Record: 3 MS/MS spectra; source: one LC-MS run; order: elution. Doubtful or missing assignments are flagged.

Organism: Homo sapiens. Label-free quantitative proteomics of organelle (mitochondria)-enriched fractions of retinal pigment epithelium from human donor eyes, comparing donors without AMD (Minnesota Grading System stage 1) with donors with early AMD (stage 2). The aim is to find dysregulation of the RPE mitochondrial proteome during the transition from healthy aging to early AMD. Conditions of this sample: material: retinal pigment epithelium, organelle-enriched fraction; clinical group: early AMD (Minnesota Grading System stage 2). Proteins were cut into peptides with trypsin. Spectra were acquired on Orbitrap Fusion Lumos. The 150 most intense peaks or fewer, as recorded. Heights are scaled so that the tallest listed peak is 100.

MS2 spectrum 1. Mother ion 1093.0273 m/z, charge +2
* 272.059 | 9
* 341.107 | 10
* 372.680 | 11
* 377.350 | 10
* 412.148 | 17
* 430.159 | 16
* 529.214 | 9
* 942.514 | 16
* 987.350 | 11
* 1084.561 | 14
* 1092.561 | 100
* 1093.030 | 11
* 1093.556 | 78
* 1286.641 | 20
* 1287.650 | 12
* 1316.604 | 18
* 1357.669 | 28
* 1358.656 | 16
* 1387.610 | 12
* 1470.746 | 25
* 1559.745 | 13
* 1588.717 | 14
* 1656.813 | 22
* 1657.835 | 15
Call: ENDAVWLATQN(deam)HSTLVTER
Match probability: 80%
Close rivals: ENDAVWLATQ(deam)NHSTLVTER (5%)
Localization is not certain.
Identified fragments for the leading candidate: {"942.514": "y8", "1286.641": "y11", "1357.669": "y12", "1470.746": "y13", "1656.813": "y14", "430.159": "b4", "341.107": "b3-H2O", "412.148": "b4-H2O", "1093.030": "prec²⁺", "1287.650": "y11+i"}

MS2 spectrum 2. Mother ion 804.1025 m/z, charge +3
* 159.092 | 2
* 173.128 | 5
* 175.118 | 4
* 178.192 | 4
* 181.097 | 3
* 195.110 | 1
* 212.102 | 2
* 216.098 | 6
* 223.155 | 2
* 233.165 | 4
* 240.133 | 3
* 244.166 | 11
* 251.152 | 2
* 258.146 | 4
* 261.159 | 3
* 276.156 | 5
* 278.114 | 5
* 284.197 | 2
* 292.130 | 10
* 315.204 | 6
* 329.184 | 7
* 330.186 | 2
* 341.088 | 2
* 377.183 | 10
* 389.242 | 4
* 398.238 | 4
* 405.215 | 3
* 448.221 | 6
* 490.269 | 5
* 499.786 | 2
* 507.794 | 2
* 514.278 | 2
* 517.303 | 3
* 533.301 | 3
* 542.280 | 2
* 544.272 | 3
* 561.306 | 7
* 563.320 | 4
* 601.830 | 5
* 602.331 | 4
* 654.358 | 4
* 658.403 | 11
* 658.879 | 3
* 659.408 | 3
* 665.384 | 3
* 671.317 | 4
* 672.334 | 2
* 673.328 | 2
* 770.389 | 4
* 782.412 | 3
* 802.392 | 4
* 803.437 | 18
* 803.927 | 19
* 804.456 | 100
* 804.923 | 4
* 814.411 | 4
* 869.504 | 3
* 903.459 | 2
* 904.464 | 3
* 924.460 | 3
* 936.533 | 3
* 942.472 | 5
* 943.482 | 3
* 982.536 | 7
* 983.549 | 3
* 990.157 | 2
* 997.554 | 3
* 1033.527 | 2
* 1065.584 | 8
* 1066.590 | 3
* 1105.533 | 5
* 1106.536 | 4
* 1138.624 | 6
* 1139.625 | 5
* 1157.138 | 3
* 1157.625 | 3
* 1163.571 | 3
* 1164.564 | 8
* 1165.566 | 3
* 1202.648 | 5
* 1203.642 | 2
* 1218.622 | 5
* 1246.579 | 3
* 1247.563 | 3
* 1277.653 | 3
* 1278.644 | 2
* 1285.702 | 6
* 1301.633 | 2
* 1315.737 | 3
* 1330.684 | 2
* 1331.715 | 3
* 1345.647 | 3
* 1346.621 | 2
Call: PPRPPLPNQQFGVSLQHLQEK
Match probability: 99%
Formula: C109H172N32O30
Bond coverage: 12 of 20
Order not fixed by the main ion series: R3-L6, P7-N8, G12-V13, S14-L15, L18-Q19, E20-K21
Identified fragments: {"276.156": "y2", "517.303": "y4", "654.358": "y5", "782.412": "y6", "982.536": "y8", "1138.624": "y10", "1285.702": "y11", "1157.138": "y20²⁺", "195.110": "b2", "658.403": "b6", "869.504": "b8", "997.554": "b9", "563.320": "b10²⁺", "258.146": "y2-H2O", "561.306": "y10-NH3²⁺", "490.269": "b9-H2O²⁺", "329.184": "int(SLQ)", "330.186": "int(SLQ)+i", "659.408": "b6+i", "1139.625": "y10+i"}

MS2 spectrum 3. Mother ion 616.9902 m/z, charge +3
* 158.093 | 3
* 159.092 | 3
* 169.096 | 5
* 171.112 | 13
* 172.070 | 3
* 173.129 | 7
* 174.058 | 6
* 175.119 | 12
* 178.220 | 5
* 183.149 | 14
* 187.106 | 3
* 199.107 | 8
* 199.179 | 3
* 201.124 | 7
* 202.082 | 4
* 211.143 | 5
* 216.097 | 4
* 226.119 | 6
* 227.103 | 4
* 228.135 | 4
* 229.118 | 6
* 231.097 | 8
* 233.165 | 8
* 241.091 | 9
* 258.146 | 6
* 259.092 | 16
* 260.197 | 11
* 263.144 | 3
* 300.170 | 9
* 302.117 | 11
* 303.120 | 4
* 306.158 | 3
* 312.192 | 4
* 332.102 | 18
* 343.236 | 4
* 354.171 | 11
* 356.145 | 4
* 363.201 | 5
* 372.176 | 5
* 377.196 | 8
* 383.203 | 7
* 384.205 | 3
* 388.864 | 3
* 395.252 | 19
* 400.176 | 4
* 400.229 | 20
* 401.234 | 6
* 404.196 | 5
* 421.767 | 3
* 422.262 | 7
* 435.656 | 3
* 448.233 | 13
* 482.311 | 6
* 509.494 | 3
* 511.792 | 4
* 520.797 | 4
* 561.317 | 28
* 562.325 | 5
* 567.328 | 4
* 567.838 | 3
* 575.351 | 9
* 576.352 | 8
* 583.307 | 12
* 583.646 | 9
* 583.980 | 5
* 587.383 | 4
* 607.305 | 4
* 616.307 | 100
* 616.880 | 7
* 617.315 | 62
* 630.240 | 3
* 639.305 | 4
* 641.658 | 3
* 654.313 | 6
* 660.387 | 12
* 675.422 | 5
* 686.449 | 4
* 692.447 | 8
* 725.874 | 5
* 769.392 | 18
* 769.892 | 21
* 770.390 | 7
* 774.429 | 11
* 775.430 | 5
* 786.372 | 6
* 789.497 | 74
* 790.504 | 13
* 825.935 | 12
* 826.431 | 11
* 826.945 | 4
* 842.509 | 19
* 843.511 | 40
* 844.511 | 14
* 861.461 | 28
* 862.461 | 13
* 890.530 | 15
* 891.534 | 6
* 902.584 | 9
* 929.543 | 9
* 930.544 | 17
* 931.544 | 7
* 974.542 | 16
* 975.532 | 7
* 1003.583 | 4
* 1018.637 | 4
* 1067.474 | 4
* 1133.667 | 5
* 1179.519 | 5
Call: TPISSDDDKGFVDLVIK
Match probability: 90%
Formula: C82H133N19O29
Bond coverage: 10 of 16
Order not fixed by the main ion series: S5-D7, G10-F11, D13-V15, I16-K17
Identified fragments: {"260.197": "y2", "587.383": "y5", "686.449": "y6", "890.530": "y8", "1018.637": "y9", "1133.667": "y10", "567.328": "y10²⁺", "725.874": "y13²⁺", "769.392": "y14²⁺", "825.935": "y15²⁺", "583.307": "y16³⁺", "199.107": "b2", "312.192": "b3", "786.372": "b15-H2O²⁺", "171.112": "a2", "583.646": "y16³⁺+i", "583.980": "y16³⁺+2i", "769.892": "y14²⁺+i", "770.390": "y14²⁺+2i", "826.431": "y15²⁺+i", "891.534": "y8+i"}